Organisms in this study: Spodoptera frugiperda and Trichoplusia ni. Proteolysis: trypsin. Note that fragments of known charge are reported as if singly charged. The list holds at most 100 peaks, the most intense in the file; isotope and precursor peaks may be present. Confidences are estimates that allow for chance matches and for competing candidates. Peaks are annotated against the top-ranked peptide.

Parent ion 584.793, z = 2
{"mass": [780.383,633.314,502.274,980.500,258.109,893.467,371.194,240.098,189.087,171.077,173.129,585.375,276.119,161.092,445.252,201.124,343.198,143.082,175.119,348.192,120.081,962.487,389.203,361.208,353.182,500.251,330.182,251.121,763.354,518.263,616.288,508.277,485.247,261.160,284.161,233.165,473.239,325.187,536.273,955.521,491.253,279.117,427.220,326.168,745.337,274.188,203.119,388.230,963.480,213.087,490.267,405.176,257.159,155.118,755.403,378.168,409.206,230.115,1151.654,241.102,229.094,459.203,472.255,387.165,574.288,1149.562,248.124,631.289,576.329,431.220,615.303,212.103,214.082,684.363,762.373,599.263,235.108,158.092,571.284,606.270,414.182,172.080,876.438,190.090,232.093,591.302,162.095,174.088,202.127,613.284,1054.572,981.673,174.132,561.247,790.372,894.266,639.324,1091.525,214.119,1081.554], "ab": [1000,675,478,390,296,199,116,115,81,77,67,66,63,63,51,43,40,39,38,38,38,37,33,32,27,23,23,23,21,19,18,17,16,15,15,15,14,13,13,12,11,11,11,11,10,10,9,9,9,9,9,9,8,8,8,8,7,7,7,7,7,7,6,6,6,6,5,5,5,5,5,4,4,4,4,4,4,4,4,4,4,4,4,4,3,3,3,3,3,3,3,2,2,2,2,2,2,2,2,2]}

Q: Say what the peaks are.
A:
ion	m/z
imm F	120.081
y1-NH3	158.092
a2	161.092
a2 isotope	162.095
b2-H2O	171.077
b2-H2O isotope	172.080
SL-CO internal	173.129
SL-CO internal isotope	174.132
y1	175.119
b2	189.087
b2 isotope	190.090
SL internal	201.124
SL internal isotope	202.127
NV internal	214.119
GGN internal	229.094
LF-CO internal	233.165
a3	248.124
FM-CO internal	251.121
y2-NH3	257.159
b3-H2O	258.109
LF internal	261.160
y2	274.188
b3	276.119
FM internal	279.117
SLF-H2O internal	330.182
SLF internal	348.192
a4	361.208
b4-H2O	371.194
y3	388.230
b4	389.203
y4	445.252
y5-NH3	485.247
y5	502.274
a5	508.277
b5-H2O	518.263
b5	536.273
y6-NH3	616.288
y6	633.314
y7	780.383
y8-NH3	876.438
y8	893.467
y9-H2O	962.487
y9	980.500
y10	1081.554

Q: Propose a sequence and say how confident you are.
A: STSLFMGGNVR [0.99]

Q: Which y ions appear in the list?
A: y1, y2, y3, y4, y5, y6, y7, y8, y9 and y10.

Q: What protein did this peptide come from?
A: Uncharacterized protein LOC113494683 (LOC113494683, A0A7E5VKR0, Trichoplusia ni), residues 118 to 128.

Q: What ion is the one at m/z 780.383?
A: The peak at m/z 780.383 belongs to y7, i.e. the last 7 residues (FMGGNVR), charge 1+.